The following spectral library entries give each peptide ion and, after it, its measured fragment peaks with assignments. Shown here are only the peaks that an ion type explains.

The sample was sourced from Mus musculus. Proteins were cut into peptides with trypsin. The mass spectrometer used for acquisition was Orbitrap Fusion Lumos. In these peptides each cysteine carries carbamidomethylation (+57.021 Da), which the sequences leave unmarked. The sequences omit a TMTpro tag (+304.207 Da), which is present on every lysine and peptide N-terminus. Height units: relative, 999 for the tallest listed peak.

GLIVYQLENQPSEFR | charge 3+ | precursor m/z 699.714
120.081 125 imm F
136.075 592 imm Y
175.119 136 y1
292.129 152 internal YQ
305.214 101 whole tag
322.187 230 y2
362.236 110 b1
447.325 72 a2
475.320 554 b2
538.262 52 y4
560.409 119 a3
588.404 999 b3
618.288 99 y5-NH3
635.315 477 y5
659.478 61 a4
687.472 967 b4
746.347 62 y6-NH3
763.374 95 y6
850.535 183 b5
860.390 58 y7-NH3
877.415 244 y7
978.594 106 b6
989.435 70 y8-NH3
1006.458 292 y8
1119.541 245 y9
1230.576 62 y10-NH3
1247.603 55 y10
Reliability: near certain